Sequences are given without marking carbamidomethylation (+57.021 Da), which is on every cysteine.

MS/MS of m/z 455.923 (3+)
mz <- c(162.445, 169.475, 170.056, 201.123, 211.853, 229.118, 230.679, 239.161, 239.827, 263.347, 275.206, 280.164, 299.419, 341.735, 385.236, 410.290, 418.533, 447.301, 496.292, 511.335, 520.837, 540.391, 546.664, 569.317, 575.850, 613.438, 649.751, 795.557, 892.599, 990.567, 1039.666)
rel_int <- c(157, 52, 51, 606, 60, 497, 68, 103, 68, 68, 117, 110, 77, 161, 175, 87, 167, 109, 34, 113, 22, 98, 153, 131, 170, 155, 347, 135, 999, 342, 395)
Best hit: VEFPLS(ph)PLKKK
Assignment confidence: very high
Chemical formula: C62H105N14O18P | Theoretical neutral mass: 1364.7469 Da | Intensity explained: 61% | Bonds covered: 4 of 10 | Protein match: Stathmin (LOC113119140, A0A6P6RFC1)
Peak annotations: a(2) = 201.123, b(2) = 229.118, y(2) = 275.206, y(6)-H3PO4 2+ = 341.735, y(9) 2+ = 569.317, y(5) = 613.438, y(7)-H3PO4 = 795.557, y(8)-H3PO4 = 892.599, y(8) = 990.567, y(9)-H3PO4 = 1039.666

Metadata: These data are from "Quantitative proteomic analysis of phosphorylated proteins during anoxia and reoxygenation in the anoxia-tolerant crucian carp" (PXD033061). The sample derives from Carassius carassius. Sample details: material: brain; extract: phosphopeptides (TiO2 enrichment). Protease used: trypsin. The peptides were measured on Q Exactive.